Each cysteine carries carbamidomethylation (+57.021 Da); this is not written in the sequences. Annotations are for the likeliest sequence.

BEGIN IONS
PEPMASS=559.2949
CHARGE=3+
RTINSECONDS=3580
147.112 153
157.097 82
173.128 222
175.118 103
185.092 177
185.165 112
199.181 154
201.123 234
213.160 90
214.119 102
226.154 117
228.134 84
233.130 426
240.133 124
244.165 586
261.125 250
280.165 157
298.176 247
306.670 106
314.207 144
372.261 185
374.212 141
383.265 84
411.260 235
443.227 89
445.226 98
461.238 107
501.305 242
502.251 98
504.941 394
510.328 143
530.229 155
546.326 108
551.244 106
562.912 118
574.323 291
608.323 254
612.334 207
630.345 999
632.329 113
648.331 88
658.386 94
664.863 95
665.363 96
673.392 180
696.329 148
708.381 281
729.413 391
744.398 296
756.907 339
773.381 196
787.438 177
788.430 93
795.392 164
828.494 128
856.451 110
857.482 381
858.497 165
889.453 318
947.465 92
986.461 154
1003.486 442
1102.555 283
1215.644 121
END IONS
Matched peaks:
m/z 147.112: y1 +K
m/z 244.165: y2 +P
m/z 372.261: y3 +K
m/z 501.305: y4 +E
m/z 630.345: y5 +E
m/z 729.413: y6 +V
m/z 889.453: y7 +C
m/z 445.226: y7++
m/z 1003.486: y8 +N
m/z 502.251: y8++
m/z 1102.555: y9 +V
m/z 1215.644: y10 +I
m/z 608.323: y10++
m/z 664.863: y11++ +I
m/z 708.381: y12++ +S
m/z 756.907: y13++ +P
m/z 504.941: y13+++
m/z 261.125: b2 +YP
m/z 461.238: b4 +SI
m/z 574.323: b5 +I
m/z 673.392: b6 +V
m/z 787.438: b7 +N
m/z 947.465: b8 +C
m/z 226.154: y2-H2O
m/z 612.334: y5-H2O
m/z 306.670: y5-H2O++
m/z 986.461: y8-NH3
m/z 443.227: b4-H2O
m/z 233.130: a2
m/z 546.326: a5
m/z 157.097: internal PS-CO
m/z 173.128: internal SI-CO
m/z 185.092: internal PS
m/z 185.165: internal IV-CO
m/z 201.123: internal SI
m/z 213.160: internal IV
m/z 214.119: internal VN
m/z 280.165: internal PSI-H2O
m/z 298.176: internal PSI
m/z 314.207: internal SII
m/z 411.260: internal PSII
m/z 510.328: internal PSIIV
m/z 665.363: y11++ isotope
Best candidate: YPSIIVNCVEEKPK
P(correct): 0.99
Competing matches: none in contention
Chemical formula: C75H122N18O23S | Monoisotopic mass: 1674.8651 Da | Precursor error: -1.3 ppm | Intensity explained: 76% | Cleavages seen: 13 of 13 | Source protein: 5'-3' exoribonuclease 2 (XRN2, Q9H0D6) | Residues: 14-27 | Species: Homo sapiens

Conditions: Biological source: Homo sapiens. The sample: strain: NB4; material: cells; medium: RPMI-1640; method: label-free nanoLC-MS/MS, Q Exactive, Top10 HCD. For digestion, trypsin was used. The technique used to fragment the peptides was HCD.